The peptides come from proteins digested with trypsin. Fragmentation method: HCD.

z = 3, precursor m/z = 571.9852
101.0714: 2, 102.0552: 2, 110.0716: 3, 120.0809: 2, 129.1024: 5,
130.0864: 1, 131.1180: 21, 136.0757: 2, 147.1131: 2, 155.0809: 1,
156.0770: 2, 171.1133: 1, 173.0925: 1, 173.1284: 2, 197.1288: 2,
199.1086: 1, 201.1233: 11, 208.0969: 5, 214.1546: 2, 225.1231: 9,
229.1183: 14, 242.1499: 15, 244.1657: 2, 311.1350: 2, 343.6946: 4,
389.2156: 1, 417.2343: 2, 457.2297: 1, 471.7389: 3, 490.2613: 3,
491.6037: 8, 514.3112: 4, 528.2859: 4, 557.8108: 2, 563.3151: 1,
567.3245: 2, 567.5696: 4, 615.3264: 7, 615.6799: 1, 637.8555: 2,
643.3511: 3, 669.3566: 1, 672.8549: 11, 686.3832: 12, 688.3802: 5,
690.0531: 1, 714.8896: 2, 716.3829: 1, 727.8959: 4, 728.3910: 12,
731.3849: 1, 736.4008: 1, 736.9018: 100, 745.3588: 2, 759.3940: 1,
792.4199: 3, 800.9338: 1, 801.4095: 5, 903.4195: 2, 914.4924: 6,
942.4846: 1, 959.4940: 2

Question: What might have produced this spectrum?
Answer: LQPTVRNYVENRPK
Conf.: near certain, 99%

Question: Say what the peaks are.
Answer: 101.0714 (immonium Q) | 102.0552 (immonium E) | 129.1024 (y1-18) | 130.0864 (y1-17) | 136.0757 (immonium Y) | 147.1131 (y1) | 171.1133 (int(PT-28)) | 173.1284 (int(TV-28)) | 199.1086 (int(PT)) | 201.1233 (int(TV)) | 214.1546 (a2) | 225.1231 (b2-17) | 229.1183 (int(VE)) | 242.1499 (b2) | 244.1657 (y2) | 491.6037 (y12^3+) | 514.3112 (y4) | 637.8555 (y10^2+) | 643.3511 (y5) | 688.3802 (y11^2+) | 727.8959 (y12-18^2+) | 728.3910 (y12-17^2+) | 731.3849 (int(PTVRNY)) | 736.9018 (y12^2+) | 792.4199 (y13-17^2+) | 800.9338 (y13^2+)